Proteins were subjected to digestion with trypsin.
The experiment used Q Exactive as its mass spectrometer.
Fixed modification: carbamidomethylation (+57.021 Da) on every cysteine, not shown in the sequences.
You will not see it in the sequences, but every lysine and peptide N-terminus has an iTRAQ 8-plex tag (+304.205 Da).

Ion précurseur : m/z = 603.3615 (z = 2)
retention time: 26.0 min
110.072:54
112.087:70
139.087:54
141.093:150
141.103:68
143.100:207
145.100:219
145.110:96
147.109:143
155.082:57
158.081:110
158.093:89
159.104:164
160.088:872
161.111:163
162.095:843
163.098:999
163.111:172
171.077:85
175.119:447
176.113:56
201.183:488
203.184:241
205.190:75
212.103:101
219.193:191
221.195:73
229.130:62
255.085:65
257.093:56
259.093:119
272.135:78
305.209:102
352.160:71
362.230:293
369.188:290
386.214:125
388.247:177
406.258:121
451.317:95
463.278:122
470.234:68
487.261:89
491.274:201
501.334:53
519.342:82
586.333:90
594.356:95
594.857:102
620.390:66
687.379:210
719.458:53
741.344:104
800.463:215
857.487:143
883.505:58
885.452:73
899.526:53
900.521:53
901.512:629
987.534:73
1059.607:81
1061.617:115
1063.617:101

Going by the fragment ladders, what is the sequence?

For precursor m/z 603.3615 and charge 2+: neutral mass 1204.708 Da.

y ladder as read from the C-terminus, with water plus a proton (19.018) as the base:
y1 175.119: +156.101 = R
y3 386.214: +211.095 = possibly N + P
y4 487.261: +101.047 = T
y5 586.333: +99.072 = V
y6 687.379: +101.046 = T
y7 800.463: +113.084 = L/I
Last y ion to MH+: 405.25 = T with the terminal +304.21

Series: b; read from: N-terminus; start: a proton (1.007):
b1 406.258: +405.251 = T with the terminal +304.21
b2 519.342: +113.084 = L/I
b3 620.390: +101.048 = T
b4 719.458: +99.068 = V

That gives TLTVT[211.095]R; these steps do not settle the rest. Any L could be I.

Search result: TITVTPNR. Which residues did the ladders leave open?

- PN: calculated 211.096, observed 211.095
Whole peptide: calculated 1204.708 Da, measured 1204.708.

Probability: 0.99
What each peak is: imm R-NH3 (112.087), y1-NH3 (158.093), y1 (175.119), y2-NH3 (272.135), intact tag (305.209), y3-NH3 (369.188), y3 (386.214), b1 (406.258), y4-NH3 (470.234), y4 (487.261), b2-H2O (501.334), b2 (519.342), y5 (586.333), p-H2O²⁺ (594.356), p-H2O²⁺+i (594.857), b3 (620.390), y6 (687.379), b4 (719.458), y7 (800.463)